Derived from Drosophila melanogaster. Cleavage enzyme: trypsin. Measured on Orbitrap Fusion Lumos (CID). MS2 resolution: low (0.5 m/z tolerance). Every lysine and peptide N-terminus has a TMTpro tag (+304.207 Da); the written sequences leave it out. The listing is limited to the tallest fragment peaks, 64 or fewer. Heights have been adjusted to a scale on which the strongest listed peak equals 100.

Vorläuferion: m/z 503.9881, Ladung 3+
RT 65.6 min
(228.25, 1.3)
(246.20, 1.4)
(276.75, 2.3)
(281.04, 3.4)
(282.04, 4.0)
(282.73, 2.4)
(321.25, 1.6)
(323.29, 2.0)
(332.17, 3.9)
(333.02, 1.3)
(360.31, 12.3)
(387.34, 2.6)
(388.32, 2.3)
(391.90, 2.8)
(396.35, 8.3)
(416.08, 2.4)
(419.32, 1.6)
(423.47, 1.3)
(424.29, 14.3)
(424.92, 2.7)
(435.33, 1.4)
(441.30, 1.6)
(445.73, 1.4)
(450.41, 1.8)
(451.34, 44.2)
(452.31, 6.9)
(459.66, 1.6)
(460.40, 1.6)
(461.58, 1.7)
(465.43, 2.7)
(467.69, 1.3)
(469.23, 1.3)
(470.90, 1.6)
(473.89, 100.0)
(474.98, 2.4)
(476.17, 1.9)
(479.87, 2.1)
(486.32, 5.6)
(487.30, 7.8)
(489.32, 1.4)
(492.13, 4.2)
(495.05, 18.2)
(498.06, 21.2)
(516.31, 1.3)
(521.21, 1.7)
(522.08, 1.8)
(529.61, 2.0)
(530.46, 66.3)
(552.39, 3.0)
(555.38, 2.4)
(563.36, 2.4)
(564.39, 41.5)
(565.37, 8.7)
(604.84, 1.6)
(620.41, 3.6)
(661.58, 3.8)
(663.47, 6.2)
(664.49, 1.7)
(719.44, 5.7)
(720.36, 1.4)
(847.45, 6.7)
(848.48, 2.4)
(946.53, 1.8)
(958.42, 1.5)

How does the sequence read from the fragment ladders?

The precursor, m/z 503.9881 with charge state 3+, has neutral mass 1508.942 Da.

Reading the y ions from the C-terminus, with water plus a proton (19.018) as the start:
y1 451.34: +432.32 = K(+304.21)
y2 564.39: +113.05 = L/I
y3 663.47: +99.08 = V
Interval from the last y ion to the full peptide (MH+): 846.48 = a gap of unknown composition

b ions, from the N-terminus, starting at a proton (1.007):
b ion 620.41: +619.40 = possibly E + W, after taking off the terminal +304.21
b ion 719.44: +99.03 = V
b ion 847.45: +128.01 = Q
Going from the last b ion to the whole peptide (MH+ minus water): 644.49 = a gap of unknown composition

Putting the steps together: {619.40}VQVLK. This is not a full sequence. Leu and Ile weigh the same, so both are written L.

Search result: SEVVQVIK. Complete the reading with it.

619.40 Da is (tmtpro)-SEV, whose residues add up to 619.350.
Its calculated mass is 1508.942 Da, and the precursor gives 1508.942.

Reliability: 0.99
What each peak is: {"y2++": 282.73, "b4++": 360.31, "y4++": 396.35, "b5++": 424.29, "y1": 451.34, "y1 isotope": 452.31, "b6++": 473.89, "y6++": 495.05, "p-H2O+++": 498.06, "b7++": 530.46, "y2": 564.39, "y2 isotope": 565.37, "b3": 620.41, "y3": 663.47, "y3 isotope": 664.49, "b4": 719.44, "b4 isotope": 720.36, "b5": 847.45, "b5 isotope": 848.48}